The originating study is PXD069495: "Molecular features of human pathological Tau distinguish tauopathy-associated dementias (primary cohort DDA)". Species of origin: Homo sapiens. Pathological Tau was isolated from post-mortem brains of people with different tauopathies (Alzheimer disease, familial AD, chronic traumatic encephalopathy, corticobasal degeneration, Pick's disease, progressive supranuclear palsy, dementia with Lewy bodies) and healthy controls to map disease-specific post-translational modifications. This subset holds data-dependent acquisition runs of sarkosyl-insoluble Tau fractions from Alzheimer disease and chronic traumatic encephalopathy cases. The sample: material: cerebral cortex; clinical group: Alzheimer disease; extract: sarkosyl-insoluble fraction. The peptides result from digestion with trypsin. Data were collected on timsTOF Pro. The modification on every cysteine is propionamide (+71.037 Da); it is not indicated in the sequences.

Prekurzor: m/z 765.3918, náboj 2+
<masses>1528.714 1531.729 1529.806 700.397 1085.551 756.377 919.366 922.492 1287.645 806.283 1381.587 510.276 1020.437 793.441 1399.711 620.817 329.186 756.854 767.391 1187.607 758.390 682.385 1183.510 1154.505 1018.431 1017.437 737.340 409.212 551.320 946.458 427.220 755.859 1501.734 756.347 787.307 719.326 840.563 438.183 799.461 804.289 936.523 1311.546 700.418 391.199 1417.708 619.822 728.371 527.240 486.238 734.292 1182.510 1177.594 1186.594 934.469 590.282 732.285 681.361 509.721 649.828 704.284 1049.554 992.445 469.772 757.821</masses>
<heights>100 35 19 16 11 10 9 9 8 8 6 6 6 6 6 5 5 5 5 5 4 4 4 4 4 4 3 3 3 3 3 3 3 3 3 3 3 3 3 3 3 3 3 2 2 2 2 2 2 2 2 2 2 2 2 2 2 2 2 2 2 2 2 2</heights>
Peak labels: [(427.220, "b4-H2O"), (551.320, "y4"), (590.282, "b5-H2O"), (719.326, "b6-H2O"), (737.340, "b6"), (756.377, "p-H2O²⁺"), (793.441, "y6"), (922.492, "y7"), (1085.551, "y8"), (1186.594, "y9"), (1287.645, "y10")]
Ranked matches:
  ELTTYEIEEFKK	99%
Modifications: none
Share of listed intensity explained: 15%
Bonds covered: 6 of 11
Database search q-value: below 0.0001
From protein: Opioid growth factor receptor-like protein 1 (OGFRL1, Q5TC84)
Location: 175-186
Observed mass: 1528.769 Da
Order not fixed by the main ion series: E1-L2, I7-E8, E9-K12